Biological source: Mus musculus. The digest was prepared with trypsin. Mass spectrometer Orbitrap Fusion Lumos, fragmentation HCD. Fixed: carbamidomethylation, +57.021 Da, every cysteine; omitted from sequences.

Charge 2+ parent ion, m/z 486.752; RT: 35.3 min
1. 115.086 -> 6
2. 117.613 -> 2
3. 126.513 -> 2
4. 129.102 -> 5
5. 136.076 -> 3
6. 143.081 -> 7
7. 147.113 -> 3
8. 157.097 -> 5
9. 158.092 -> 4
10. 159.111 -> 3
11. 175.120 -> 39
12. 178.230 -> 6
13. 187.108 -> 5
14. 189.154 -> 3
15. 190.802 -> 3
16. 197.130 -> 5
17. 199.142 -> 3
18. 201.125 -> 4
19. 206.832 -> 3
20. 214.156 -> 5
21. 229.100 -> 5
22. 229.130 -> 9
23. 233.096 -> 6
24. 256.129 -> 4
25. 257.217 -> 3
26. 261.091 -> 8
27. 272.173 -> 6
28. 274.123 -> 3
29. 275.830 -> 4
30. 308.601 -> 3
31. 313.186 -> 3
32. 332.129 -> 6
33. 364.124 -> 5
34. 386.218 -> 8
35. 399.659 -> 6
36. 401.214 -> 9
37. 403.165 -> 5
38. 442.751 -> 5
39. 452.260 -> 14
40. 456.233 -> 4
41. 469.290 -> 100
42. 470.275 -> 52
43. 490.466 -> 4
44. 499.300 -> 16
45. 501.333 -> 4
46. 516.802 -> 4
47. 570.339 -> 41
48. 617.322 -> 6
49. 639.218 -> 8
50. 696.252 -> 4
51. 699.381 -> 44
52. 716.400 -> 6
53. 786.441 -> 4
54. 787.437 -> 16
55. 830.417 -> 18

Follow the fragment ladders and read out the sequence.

Taking the precursor at m/z 486.752 with its charge of 2+, we get a neutral mass of 971.489 Da.

Reading the y ions from the C-terminus, with water plus a proton (19.018) as the start:
y1 175.120: +156.102 = R
y2 272.173: +97.053 = P
y3 386.218: +114.045 = N
y4 499.300: +113.082 = L/I
y5 570.339: +71.039 = A
y6 699.381: +129.042 = E
y7 830.417: +131.036 = M
From the last y ion up to MH+: 142.08 = a gap consistent with A + A

b series read N-terminus first; origin at a proton (1.007):
b2 143.081: +142.074 = a gap consistent with A + A
b3 274.123: +131.042 = M
b4 403.165: +129.042 = E

What the steps support is [142.074 Da]MEALNPR; they leave the rest open. Each L may be isoleucine.

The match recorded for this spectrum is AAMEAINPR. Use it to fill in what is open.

AA weighs 142.074, for the gap of 142.074.
Its calculated mass is 971.486 Da, and the precursor gives 971.489.

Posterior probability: 0.99
Ion assignments: a2 115.086, b2 143.081, y1-NH3 158.092, y1 175.120, y2 272.173, b3 274.123, AME internal 332.129, y3 386.218, b4 403.165, y4 499.300, y5 570.339, y6 699.381, y7 830.417